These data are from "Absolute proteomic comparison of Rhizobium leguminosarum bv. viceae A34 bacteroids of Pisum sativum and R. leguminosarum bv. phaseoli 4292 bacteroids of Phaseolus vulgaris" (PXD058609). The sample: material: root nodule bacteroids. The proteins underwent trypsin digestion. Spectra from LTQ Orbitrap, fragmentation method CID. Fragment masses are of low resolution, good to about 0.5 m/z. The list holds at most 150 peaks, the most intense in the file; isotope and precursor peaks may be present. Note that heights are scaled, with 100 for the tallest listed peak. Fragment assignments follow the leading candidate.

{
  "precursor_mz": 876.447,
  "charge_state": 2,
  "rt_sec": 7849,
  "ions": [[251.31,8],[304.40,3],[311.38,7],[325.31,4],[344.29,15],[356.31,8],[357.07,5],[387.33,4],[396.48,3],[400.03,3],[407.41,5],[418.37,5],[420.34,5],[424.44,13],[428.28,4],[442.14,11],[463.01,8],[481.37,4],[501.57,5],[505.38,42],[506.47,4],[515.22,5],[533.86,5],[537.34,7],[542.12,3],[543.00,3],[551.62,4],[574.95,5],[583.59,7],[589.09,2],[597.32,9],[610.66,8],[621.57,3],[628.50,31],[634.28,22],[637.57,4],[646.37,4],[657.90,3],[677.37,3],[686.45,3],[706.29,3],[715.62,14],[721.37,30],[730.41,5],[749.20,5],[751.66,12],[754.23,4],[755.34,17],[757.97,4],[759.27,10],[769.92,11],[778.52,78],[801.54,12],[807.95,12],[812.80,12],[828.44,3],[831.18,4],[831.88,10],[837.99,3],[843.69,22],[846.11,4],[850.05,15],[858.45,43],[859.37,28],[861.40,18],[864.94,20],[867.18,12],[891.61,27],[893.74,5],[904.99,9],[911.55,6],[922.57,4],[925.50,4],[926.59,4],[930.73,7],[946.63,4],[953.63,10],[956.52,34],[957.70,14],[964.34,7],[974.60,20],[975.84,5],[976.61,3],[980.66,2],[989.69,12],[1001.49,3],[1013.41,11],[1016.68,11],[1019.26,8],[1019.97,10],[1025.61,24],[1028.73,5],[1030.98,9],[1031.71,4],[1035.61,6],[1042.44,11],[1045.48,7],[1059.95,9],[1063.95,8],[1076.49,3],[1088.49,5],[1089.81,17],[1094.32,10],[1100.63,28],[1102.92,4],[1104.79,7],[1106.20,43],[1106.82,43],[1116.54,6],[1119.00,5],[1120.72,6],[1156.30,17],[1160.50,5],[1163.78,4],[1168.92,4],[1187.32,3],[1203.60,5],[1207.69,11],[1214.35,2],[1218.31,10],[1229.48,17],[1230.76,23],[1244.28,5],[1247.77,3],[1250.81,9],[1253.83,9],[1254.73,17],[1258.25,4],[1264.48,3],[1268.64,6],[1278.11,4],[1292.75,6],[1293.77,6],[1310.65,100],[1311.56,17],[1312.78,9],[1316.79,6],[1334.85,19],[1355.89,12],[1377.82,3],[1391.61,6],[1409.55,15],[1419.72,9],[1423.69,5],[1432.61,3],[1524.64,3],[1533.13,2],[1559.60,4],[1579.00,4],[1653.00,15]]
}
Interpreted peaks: 418.37 [y3 +GWR] | 505.38 [y4 +S] | 634.28 [y5 +E] | 721.37 [y6 +S] | 778.52 [y7 +G] | 891.61 [y8 +I] | 1106.82 [y10 +SQ] | 1253.83 [y11 +F] | 1310.65 [y12 +G] | 1409.55 [y13 +V] | 812.80 [y15^2+ +LT] | 442.14 [b5] | 646.37 [b7 +GF] | 861.40 [b9 +SQ] | 974.60 [b10 +I] | 1031.71 [b11 +G] | 1247.77 [b13 +SE] | 1334.85 [b14 +S] | 344.29 [y2-17] | 1001.49 [y9-18] | 1088.49 [y10-18] | 1292.75 [y12-18] | 325.31 [b4-18] | 424.44 [b5-18] | 481.37 [b6-18] | 628.50 [b7-18] | 956.52 [b10-18] | 1100.63 [b12-18] | 1230.76 [b13-17] | 1316.79 [b14-18] | 506.47 [y4 M+1] | 957.70 [b10-18 M+1] | 1311.56 [y12 M+1]
Match: AGLTVGFSQIGSESGWR
Reliability: very strong
Other contenders: none in contention
Modified residues: none | Share of listed intensity explained: 42% | Cleavages seen: 11 of 16 | Neutral mass: 1750.879 Da | Residues whose order the peaks leave open: A1-G2, L3-T4, S8-Q9, G15-R17